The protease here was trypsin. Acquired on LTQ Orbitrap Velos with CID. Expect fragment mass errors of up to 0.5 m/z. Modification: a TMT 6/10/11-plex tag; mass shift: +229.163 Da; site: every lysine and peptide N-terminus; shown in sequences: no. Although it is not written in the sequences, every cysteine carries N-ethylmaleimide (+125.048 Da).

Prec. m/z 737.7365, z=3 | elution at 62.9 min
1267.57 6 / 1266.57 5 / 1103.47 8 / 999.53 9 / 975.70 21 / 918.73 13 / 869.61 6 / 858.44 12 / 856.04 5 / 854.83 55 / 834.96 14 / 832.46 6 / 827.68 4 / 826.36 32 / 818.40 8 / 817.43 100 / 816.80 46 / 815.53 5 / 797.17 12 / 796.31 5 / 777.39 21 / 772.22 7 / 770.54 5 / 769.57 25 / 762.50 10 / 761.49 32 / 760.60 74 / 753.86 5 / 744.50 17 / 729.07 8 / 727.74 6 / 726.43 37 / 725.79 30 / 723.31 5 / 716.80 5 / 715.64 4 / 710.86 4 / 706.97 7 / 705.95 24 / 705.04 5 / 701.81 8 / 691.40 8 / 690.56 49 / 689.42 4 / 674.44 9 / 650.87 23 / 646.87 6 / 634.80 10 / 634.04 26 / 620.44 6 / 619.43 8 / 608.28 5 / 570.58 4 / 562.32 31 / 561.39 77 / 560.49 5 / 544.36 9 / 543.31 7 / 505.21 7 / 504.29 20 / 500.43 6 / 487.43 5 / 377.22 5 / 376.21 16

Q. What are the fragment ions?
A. 376.21 (y1), 504.29 (y2), 561.39 (y3), 674.44 (y4), 832.46 (y6), 1103.47 (b8), 1266.57 (b9), 634.04 (b9²⁺), 690.56 (b10²⁺), 725.79 (b11²⁺), 826.36 (b13²⁺), 854.83 (b14²⁺), 918.73 (b15²⁺), 544.36 (y3-NH3), 744.50 (y5-NH3), 815.53 (y6-NH3), 760.60 (b12-H2O²⁺), 816.80 (b13-H2O²⁺), 769.57 (b12²⁺ or y12-H2O²⁺), 377.22 (y1 isotope), 505.21 (y2 isotope), 562.32 (y3 isotope)

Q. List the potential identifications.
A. NLQADNSMYLASLGQK (99%)

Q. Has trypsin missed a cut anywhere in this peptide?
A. No, none.

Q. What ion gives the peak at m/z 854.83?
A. The peak at m/z 854.83 is assigned to b14²⁺, which represents the first 14 residues (NLQADNSMYLASLG), charge 2+.